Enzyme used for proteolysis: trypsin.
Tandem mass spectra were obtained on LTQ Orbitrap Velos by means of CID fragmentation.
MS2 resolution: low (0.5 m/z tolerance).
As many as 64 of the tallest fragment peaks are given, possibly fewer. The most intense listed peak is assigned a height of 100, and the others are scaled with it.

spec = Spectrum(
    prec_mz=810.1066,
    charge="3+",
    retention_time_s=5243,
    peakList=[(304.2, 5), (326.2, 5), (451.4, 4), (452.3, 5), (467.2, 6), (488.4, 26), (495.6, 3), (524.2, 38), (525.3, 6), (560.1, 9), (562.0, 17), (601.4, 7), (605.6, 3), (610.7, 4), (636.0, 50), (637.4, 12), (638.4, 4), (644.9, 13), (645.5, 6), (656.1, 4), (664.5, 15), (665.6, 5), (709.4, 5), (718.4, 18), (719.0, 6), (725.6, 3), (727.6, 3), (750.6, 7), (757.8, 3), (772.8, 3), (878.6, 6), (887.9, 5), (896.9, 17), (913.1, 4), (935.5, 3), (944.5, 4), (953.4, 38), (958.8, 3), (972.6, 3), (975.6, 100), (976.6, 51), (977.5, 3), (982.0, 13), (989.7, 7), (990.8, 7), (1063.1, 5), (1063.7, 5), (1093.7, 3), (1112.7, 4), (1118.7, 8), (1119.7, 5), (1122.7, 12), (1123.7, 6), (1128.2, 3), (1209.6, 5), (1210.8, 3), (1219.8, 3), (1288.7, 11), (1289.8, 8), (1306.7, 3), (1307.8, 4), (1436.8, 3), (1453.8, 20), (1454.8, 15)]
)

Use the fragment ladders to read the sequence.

From precursor m/z 810.1066 and charge 3+, the neutral mass comes to 2427.298 Da.

y ladder from the C-terminus, baseline water + proton = 19.018:
y2 304.2: +285.2 = a gap consistent with E + R, or V + W
y3 467.2: +163.0 = Y
y4 524.2: +57.0 = G
y5 637.4: +113.2 = L/I
y6 750.6: +113.2 = L/I
y7 878.6: +128.0 = Q
y8 975.6: +97.0 = P
y9 1122.7: +147.1 = F
y10 1209.6: +86.9 = S
The whole peptide (MH+) lies 1218.7 above the last y ion, matching a stretch that the mass alone does not identify

b series read N-terminus first; origin at a proton (1.007):
b1 452.3: +451.3 = F with the terminal +304.21
b3 664.5: +212.2 = a gap consistent with D + P, or L/I + V
b 989.7: +325.2 = a stretch that the mass alone does not identify
b 1118.7: +129.0 = E
b 1219.8: +101.1 = T
b 1306.7: +86.9 = S
b 1453.8: +147.1 = F

Putting the steps together: [iTRAQ8plex]-F<gap 212.2><gap 325.2>ETSFPQLLGY<gap 285.2>. This is not a full sequence. Mass does not tell L from I, so L stands for either.

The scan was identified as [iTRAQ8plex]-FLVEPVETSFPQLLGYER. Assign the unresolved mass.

212.2: LV, 212.152 by calculation
325.2: EPV, 325.164 by calculation
285.2: ER, 285.144 by calculation
The peptide's calculated mass is 2427.299 Da.

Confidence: 99%
Fragment annotation:
* 304.2 = y2
* 452.3 = b1
* 467.2 = y3
* 488.4 = y8 2+
* 524.2 = y4
* 525.3 = y4 isotope
* 560.1 = b7 2+
* 562.0 = y9 2+
* 605.6 = y10 2+
* 637.4 = y5
* 638.4 = y5 isotope
* 644.9 = b9-H2O 2+
* 656.1 = y11 2+
* 664.5 = b3
* 665.6 = b3 isotope
* 718.4 = b10-H2O 2+
* 727.6 = b10 2+
* 750.6 = y6
* 878.6 = y7
* 896.9 = b13 2+
* 953.4 = b14 2+
* 975.6 = y8
* 976.6 = y8 isotope
* 982.0 = b15 2+
* 989.7 = b6
* 1063.1 = b16 2+
* 1118.7 = b7
* 1119.7 = b7 isotope
* 1122.7 = y9
* 1123.7 = y9 isotope
* 1209.6 = y10
* 1210.8 = y10 isotope
* 1219.8 = b8
* 1306.7 = b9
* 1453.8 = b10
* 1454.8 = b10 isotope